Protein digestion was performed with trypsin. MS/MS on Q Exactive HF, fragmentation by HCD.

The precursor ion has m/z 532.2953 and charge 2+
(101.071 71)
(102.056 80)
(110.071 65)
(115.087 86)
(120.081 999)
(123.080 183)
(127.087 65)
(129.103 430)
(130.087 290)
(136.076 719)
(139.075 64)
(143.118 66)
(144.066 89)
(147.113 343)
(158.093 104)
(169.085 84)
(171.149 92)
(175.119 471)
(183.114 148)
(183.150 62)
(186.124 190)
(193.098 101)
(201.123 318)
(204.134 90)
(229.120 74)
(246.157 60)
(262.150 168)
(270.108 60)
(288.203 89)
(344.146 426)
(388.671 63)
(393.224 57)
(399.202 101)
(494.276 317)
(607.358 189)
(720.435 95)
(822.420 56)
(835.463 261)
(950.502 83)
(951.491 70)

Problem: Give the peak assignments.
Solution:
immonium F 120.081
y1-NH3+ 158.093
y1+ 175.119
a2+ 201.123
b2+ 229.120
y2+ 246.157
b3+ 344.146
y3+ 393.224
y4+ 494.276
y5+ 607.358
y6+ 720.435
y7+ 835.463
y8+ 950.502

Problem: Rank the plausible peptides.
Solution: IDDLITFAR
Estimated confidence: 99%

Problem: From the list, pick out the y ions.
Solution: y1, y2, y3, y4, y5, y6, y7 and y8.

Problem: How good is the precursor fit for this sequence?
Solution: The m/z calculates to 532.2928, so the error is +4.8 ppm.

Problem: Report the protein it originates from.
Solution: Uncharacterized protein (PHATRDRAFT_48457, B7G772), residues 121 to 129.